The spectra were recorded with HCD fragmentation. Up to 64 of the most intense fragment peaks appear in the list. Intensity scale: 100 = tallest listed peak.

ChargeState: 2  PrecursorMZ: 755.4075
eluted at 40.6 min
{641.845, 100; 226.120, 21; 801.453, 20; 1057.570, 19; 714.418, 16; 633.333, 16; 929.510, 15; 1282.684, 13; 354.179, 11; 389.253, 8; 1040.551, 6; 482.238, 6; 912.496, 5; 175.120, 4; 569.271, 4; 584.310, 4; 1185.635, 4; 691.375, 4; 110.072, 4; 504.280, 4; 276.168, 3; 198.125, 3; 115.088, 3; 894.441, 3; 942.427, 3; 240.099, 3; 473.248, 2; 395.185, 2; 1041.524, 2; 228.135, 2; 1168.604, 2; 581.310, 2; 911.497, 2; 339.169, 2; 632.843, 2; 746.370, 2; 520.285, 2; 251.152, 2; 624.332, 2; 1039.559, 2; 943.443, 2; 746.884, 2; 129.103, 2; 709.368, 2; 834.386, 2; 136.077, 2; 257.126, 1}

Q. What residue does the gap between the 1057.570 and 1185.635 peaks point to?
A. Peak-to-peak difference 128.065; matches glutamine (Q), residue mass 128.059.

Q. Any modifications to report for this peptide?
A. No.

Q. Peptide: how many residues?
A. Length: 14 residues.

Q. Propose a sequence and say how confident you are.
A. AGVPQQQSPLDLTR - 99%

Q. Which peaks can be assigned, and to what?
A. [(641.845, "y11 2+"), (226.120, "PQ internal"), (801.453, "y7"), (1057.570, "y9"), (714.418, "y6"), (633.333, "y11-NH3 2+"), (929.510, "y8"), (1282.684, "y11"), (354.179, "PQQ internal"), (389.253, "y3"), (1040.551, "y9-NH3"), (482.238, "PQQQ internal"), (175.120, "y1"), (569.271, "PQQQS internal"), (584.310, "y10-H2O 2+"), (1185.635, "y10"), (691.375, "y12 2+"), (504.280, "y4"), (276.168, "y2"), (198.125, "PQ-CO internal"), (228.135, "b3"), (1168.604, "y10-NH3"), (581.310, "b6"), (911.497, "y8-H2O"), (632.843, "y11-H2O 2+"), (520.285, "y9-H2O 2+"), (1039.559, "y9-H2O"), (709.368, "b7"), (257.126, "QQ internal")]

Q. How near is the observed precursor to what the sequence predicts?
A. Expected m/z 755.4046; deviation +3.8 ppm.

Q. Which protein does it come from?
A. Tumor necrosis factor receptor superfamily member 3 (LTBR, P36941), residues 316 to 329.